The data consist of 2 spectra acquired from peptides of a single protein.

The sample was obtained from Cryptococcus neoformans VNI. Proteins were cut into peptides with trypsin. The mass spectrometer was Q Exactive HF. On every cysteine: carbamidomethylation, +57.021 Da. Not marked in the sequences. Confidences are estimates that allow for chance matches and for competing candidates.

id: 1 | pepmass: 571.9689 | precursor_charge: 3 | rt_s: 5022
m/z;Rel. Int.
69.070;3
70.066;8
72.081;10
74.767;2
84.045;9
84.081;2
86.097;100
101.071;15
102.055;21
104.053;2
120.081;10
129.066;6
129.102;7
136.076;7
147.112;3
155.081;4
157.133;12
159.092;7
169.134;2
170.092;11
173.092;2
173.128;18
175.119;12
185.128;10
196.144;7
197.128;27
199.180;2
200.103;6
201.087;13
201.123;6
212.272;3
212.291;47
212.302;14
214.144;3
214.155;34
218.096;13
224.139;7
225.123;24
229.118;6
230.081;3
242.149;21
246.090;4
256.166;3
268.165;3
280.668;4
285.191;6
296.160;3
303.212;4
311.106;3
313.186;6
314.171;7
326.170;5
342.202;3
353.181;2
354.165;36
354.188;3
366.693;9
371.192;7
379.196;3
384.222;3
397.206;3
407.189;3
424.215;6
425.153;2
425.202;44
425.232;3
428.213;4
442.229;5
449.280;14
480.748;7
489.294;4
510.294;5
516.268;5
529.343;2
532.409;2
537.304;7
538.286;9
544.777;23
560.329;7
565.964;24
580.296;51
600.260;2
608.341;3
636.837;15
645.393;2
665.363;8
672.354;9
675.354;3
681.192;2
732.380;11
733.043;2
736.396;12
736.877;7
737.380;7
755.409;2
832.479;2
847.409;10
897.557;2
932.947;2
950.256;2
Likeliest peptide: QLEAIAGAIDGDAWKR
P(correct): 99%
Fragment matches:
84.045 → immonium E-H2O
84.081 → immonium K-NH3
86.097 → immonium L/I
101.071 → a1
102.055 → immonium E
129.066 → AG internal
157.133 → AI-CO internal
159.092 → immonium W
173.092 → EA-CO internal
175.119 → y1
185.128 → AI internal
200.103 → AGA internal
201.087 → EA internal
201.123 → ID-CO internal
214.155 → a2
224.139 → b2-H2O
225.123 → b2-NH3
229.118 → ID internal
242.149 → b2
256.166 → AIA internal
280.668 → y4 2+
296.160 → LEA-H2O internal
303.212 → y2
313.186 → AIAG internal
314.171 → LEA internal
353.181 → b3-H2O
354.165 → b3-NH3
366.693 → y6 2+
371.192 → b3
424.215 → b4-H2O
425.202 → b4-NH3
442.229 → b4
480.748 → y8 2+
489.294 → y3
516.268 → y9 2+
537.304 → b5-H2O
538.286 → b5-NH3
544.777 → y10 2+
560.329 → y4
565.964 → p-H2O 3+
580.296 → y11 2+
608.341 → b6-H2O
636.837 → y12 2+
665.363 → b7-H2O
672.354 → y13 2+
675.354 → y5
732.380 → y6
736.396 → b8-H2O
736.877 → y14 2+
737.380 → b8-NH3
847.409 → y7

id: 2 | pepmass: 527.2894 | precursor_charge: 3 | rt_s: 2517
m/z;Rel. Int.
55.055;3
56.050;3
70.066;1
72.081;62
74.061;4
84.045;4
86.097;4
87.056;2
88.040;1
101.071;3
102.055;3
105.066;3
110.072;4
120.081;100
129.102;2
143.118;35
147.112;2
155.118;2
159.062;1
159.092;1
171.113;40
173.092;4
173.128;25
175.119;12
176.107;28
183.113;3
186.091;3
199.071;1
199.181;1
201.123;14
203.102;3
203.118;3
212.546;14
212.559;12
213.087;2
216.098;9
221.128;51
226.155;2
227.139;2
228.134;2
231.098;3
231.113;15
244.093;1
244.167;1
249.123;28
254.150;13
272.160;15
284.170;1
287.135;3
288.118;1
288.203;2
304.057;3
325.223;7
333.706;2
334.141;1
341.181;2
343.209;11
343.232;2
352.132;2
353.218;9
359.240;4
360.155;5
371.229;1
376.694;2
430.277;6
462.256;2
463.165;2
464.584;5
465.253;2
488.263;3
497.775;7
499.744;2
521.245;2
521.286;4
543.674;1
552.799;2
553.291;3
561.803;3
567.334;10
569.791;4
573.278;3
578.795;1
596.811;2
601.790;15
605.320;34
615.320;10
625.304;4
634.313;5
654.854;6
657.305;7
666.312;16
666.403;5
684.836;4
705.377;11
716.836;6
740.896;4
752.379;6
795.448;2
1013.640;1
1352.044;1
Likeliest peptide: VATVSQAQEVHAAIR
P(correct): 99%
Fragment matches:
72.081 → immonium V
74.061 → immonium T
84.045 → immonium E-H2O
86.097 → immonium L/I
101.071 → immonium Q
102.055 → immonium E
110.072 → immonium H
143.118 → a2
171.113 → b2
175.119 → y1
244.167 → a3
254.150 → b3-H2O
272.160 → b3
284.170 → y5 2+
287.135 → SQA internal
288.203 → y2
333.706 → y6 2+
343.232 → a4
353.218 → b4-H2O
359.240 → y3
371.229 → b4
430.277 → y4
462.256 → y8 2+
497.775 → y9 2+
521.286 → p-H2O 3+
552.799 → y10-H2O 2+
553.291 → y10-NH3 2+
561.803 → y10 2+
567.334 → y5
596.811 → y11-NH3 2+
605.320 → y11 2+
654.854 → y12 2+
666.403 → y6
705.377 → y13 2+
740.896 → y14 2+
795.448 → y7

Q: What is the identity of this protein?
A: Triosephosphate isomerase (CNAG_02035, J9VT31).

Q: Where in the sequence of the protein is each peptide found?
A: QLEAIAGAIDGDAWKR (145-160), VATVSQAQEVHAAIR (176-190).

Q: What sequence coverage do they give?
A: A total of 31 of 251 residues (12%).